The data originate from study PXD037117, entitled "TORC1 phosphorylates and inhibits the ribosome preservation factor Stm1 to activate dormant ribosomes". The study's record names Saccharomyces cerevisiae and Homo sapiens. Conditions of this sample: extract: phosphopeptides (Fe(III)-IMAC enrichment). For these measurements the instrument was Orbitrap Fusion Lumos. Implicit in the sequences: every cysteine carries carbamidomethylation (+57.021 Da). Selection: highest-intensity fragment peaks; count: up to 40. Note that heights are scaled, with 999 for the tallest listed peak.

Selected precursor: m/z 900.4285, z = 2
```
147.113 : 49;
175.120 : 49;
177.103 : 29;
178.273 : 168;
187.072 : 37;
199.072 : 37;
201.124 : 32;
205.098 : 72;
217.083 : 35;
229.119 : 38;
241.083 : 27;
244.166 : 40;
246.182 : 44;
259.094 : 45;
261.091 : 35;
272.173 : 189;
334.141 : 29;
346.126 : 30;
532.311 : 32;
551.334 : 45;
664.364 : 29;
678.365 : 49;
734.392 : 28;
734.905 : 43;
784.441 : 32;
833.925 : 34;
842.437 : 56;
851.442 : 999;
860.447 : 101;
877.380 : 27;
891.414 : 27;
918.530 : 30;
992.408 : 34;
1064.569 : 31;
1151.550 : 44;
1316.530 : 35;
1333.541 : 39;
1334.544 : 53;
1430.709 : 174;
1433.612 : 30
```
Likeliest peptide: unidentified
Measured neutral mass: 1798.842 Da